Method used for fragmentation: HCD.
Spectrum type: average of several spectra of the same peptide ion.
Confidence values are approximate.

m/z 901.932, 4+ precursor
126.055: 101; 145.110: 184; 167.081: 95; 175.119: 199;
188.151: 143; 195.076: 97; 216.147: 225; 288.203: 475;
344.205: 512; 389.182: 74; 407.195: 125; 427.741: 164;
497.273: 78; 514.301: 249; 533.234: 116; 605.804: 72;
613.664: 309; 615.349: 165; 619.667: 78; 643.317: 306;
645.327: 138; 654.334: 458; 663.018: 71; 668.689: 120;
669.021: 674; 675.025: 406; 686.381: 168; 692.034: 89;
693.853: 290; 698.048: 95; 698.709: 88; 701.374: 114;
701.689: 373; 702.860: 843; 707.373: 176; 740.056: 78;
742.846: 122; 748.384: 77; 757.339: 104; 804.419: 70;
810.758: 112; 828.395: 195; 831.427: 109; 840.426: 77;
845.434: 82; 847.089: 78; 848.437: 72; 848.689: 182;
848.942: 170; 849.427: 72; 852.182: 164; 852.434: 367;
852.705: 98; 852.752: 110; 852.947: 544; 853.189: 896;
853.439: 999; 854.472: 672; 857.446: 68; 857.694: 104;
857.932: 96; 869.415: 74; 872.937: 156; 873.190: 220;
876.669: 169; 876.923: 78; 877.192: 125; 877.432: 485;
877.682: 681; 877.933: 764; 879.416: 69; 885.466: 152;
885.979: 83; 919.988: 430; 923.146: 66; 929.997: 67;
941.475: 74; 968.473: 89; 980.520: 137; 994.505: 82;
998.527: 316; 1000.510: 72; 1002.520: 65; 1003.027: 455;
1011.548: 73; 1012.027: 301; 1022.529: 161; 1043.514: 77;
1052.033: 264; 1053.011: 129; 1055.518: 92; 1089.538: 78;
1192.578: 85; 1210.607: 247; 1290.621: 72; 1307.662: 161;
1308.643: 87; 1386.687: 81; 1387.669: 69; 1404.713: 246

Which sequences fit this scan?
1) (+144.10)-AQPSDNAPEK(+144.10)GNK(+144.10)S(+79.97)PS(+79.97)PPPDGSPAATPEIR (prob. 99%)

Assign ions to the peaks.
y1+ = 175.119; y2+ = 288.203; y4+ = 514.301; y5+ = 615.349; y6+ = 686.381; y8+ = 854.472; y8++ = 427.741; y10+ = 998.527; y12+ = 1210.607; y12++ = 605.804; y13+ = 1307.662; y13++ = 654.334; y14+ = 1404.713; y14++ = 702.860; b1+ = 216.147; b2+ = 344.205; b5+ = 643.317; b7+ = 828.395; y4-NH3+ = 497.273; y10-H2O+ = 980.520; y13-NH3+ = 1290.621; y13-H2O++ = 645.327; y14-H2O+ = 1386.687; y14-NH3+ = 1387.669; y14-H2O++ = 693.853; b14-H3PO4++ = 919.988; a1+ = 188.151; precursor-H3PO4++++ = 877.432; int(PPPD) = 407.195; cleaved tag = 145.110; precursor-H3PO4++++ M+1 = 877.682; precursor-H3PO4++++ M+2 = 877.933

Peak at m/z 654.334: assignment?
Ion y13++ is the peak at m/z 654.334: the last 13 residues (PPDGSPAATPEIR), charge 2+.